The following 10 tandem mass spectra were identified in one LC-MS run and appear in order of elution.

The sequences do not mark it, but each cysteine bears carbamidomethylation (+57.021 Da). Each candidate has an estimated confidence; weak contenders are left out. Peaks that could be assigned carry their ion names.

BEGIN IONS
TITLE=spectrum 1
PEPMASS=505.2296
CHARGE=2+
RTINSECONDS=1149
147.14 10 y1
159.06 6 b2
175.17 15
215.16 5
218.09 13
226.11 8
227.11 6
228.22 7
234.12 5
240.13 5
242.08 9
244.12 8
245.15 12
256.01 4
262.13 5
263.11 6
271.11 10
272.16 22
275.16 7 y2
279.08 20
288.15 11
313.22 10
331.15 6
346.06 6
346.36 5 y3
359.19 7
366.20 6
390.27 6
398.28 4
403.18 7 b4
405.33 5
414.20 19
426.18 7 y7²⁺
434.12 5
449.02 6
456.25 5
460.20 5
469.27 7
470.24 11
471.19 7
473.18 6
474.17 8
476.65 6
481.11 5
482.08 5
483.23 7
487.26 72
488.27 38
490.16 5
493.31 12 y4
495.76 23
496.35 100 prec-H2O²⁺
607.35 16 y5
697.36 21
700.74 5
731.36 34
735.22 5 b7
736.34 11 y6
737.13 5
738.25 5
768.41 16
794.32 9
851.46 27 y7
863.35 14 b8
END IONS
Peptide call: GTDENFAQK, probability 0.99
Modifications: none
Taxon: Prymnesium parvum
Stretches of unproven order: G1-T2

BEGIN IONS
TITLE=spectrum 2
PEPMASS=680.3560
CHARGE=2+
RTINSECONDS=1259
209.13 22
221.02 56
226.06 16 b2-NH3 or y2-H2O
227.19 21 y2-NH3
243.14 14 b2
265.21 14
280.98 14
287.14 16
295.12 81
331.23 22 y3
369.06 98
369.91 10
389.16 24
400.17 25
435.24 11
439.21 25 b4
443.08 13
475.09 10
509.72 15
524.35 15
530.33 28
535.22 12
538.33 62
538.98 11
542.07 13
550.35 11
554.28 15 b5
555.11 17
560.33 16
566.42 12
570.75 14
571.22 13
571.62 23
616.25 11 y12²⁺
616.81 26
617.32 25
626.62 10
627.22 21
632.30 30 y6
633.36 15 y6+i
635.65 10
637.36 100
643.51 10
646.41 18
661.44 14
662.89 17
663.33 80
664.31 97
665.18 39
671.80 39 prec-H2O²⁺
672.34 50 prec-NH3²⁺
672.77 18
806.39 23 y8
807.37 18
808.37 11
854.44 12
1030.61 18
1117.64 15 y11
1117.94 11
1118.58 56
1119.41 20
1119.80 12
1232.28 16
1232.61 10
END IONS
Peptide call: KNPVDSSTTVSPK, probability 0.90
Modifications: none
Taxon: Prymnesium parvum
Stretches of unproven order: P3-V4, T8-V10, S11-K13

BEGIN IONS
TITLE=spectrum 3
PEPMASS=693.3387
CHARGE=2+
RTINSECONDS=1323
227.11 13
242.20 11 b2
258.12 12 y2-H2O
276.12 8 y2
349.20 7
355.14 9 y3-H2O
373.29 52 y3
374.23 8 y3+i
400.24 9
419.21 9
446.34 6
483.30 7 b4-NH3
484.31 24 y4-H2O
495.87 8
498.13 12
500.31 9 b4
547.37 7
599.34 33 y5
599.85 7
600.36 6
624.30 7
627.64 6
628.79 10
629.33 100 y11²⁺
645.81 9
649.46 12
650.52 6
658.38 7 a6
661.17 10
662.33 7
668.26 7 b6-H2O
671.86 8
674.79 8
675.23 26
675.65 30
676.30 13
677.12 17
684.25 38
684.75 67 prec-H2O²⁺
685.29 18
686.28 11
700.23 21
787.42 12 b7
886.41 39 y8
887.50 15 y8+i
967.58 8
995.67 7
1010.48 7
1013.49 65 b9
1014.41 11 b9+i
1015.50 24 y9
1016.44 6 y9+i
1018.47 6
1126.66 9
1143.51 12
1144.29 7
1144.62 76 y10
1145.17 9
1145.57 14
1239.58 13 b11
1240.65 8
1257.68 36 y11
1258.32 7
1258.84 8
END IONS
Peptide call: KLEEGETPEPEK, probability 0.99
Modifications: none
Taxon: Prymnesium parvum
Stretches of unproven order: G5-T7, P8-E9

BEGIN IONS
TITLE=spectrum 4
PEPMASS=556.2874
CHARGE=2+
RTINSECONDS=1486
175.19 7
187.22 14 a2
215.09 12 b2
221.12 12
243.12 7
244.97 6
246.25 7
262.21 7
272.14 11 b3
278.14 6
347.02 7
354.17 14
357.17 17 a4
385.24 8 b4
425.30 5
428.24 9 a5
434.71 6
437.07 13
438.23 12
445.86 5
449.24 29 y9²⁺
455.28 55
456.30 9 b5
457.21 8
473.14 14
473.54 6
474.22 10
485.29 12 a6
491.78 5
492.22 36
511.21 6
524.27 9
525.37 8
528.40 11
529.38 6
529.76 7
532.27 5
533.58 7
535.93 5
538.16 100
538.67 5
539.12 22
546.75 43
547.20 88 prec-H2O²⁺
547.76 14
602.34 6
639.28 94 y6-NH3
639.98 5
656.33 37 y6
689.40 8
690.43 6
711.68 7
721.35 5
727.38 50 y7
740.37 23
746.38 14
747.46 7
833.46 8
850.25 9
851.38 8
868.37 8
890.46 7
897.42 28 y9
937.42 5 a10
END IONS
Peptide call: TLGIAGEDHAK, probability 0.90
Modifications: none
Taxon: Prymnesium parvum
Stretches of unproven order: T1-L2, G6-K11

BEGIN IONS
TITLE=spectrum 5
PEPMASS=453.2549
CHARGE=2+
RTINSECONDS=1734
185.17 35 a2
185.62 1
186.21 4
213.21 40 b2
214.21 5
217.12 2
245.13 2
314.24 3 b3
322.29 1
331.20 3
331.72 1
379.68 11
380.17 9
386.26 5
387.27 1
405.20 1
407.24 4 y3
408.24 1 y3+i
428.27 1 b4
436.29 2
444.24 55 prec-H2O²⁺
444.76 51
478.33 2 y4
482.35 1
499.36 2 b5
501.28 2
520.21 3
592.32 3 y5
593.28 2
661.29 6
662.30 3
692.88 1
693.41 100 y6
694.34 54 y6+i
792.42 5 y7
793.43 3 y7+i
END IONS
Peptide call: IVTNAPYK, probability 0.99
Modifications: none
Taxon: Prymnesium parvum
Stretches of unproven order: P6-K8

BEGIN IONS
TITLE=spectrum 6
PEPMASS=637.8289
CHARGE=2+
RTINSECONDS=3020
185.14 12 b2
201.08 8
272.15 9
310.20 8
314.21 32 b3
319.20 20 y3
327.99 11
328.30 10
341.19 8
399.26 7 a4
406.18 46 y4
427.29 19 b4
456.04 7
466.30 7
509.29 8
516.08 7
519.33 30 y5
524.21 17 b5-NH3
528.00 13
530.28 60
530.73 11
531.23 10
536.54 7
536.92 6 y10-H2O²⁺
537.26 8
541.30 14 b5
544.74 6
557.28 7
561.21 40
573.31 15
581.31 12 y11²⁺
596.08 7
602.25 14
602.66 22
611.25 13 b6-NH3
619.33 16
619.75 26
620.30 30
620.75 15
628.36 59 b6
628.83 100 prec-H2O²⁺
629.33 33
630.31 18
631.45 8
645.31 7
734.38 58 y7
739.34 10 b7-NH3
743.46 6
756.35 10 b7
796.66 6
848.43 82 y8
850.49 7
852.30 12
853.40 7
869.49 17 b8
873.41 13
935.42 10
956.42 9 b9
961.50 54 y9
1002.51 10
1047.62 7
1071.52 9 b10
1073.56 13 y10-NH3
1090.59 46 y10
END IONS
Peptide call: IAELNSQLSDGK, probability 0.99
Modifications: none
Taxon: Prymnesium parvum
Stretches of unproven order: G11-K12

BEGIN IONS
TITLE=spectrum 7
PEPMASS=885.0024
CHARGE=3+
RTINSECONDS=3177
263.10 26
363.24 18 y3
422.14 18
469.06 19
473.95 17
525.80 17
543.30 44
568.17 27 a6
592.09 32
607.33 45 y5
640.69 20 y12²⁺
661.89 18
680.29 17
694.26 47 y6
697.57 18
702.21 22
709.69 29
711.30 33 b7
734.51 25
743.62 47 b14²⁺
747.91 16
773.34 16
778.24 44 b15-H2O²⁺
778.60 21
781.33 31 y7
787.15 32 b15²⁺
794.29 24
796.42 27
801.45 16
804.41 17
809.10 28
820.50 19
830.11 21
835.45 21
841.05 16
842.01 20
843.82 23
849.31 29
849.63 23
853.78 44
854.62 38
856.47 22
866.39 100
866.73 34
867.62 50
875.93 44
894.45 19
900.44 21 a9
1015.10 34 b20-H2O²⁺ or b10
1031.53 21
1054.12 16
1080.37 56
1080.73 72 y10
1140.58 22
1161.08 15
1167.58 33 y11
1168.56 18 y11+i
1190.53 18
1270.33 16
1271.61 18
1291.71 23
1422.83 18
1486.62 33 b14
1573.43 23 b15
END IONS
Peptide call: FGCSGSDGCSDDQISPSDSSPM(ox)STR, probability 0.90
Modifications: oxidation on M22
Taxon: Prymnesium parvum
Stretches of unproven order: F1-D7, G8-Q13, P16-D18, P21-M22, S23-R25

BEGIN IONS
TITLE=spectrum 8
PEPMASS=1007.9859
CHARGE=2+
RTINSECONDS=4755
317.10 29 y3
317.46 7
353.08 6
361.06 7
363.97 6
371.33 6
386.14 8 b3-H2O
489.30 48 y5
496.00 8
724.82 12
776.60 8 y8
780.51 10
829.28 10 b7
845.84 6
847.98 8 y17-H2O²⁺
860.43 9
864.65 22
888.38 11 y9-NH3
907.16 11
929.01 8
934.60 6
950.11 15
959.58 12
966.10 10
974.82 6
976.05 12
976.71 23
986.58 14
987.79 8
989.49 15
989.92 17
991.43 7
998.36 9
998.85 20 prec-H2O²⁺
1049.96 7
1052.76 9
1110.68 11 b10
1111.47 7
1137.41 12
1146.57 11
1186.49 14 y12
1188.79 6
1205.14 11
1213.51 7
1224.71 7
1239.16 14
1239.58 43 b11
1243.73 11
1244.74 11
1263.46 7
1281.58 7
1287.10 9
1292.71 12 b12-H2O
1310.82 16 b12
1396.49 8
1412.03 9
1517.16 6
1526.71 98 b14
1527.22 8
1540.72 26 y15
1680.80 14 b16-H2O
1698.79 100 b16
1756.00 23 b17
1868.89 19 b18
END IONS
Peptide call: (ac)-METAPTRPIAEATDGDGLK, probability 0.99
Modifications: acetylation on the N-terminus
Taxon: Prymnesium parvum
Stretches of unproven order: M1-A4, P5-R7, P8-A10, T13-D14, G15-D16

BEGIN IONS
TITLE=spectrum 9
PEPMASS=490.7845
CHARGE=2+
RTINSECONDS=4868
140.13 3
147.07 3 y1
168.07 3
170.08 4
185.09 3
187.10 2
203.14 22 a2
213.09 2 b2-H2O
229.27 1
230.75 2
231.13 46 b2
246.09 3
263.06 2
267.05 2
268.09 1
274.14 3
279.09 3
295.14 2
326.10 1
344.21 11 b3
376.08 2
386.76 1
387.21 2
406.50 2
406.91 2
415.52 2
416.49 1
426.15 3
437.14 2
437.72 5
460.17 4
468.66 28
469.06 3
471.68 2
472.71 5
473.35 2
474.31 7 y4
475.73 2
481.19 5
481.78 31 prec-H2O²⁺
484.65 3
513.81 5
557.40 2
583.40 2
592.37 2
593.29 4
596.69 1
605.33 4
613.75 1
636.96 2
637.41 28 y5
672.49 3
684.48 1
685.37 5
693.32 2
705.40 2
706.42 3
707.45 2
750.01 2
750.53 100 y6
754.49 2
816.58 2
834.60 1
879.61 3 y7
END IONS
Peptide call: TELYTLLK, probability 0.99
Modifications: none
Taxon: Prymnesium parvum
Stretches of unproven order: T5-L7

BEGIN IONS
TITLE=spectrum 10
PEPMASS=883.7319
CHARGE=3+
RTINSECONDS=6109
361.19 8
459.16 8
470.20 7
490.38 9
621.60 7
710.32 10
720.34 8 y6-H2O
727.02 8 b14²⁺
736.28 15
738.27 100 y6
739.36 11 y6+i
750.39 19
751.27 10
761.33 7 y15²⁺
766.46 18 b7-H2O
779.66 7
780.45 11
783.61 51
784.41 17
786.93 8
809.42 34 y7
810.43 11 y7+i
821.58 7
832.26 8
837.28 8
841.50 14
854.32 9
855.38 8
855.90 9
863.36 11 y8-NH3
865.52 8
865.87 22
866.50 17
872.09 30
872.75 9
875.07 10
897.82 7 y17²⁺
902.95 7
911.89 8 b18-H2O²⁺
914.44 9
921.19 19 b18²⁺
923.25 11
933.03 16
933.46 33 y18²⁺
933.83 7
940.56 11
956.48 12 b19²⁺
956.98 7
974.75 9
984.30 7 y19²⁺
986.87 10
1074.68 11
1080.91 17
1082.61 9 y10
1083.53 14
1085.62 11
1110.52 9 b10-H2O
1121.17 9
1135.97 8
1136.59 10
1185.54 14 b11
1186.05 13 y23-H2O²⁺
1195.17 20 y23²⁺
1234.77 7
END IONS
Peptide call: FLFTSSTACLGPVADDSAAPDDYTK, probability 0.90
Modifications: only the fixed ones
Taxon: Prymnesium parvum
Stretches of unproven order: F1-L2, F3-S6, C9-L10, P12-A14, D16-A18, P20-K25

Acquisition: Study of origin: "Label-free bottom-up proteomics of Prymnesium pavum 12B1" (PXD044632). The biological source of the sample is Prymnesium parvum. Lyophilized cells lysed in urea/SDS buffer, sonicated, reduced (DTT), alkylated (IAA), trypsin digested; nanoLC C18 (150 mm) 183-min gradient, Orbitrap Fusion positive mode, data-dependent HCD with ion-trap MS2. Sample conditions: strain: 12B1; material: lyophilized cell pellet; extract: tryptic peptides (urea/SDS lysate). For digestion, trypsin was used. Spectra were recorded on Orbitrap Fusion using CID fragmentation. Fragment m/z values are accurate only to about 0.5.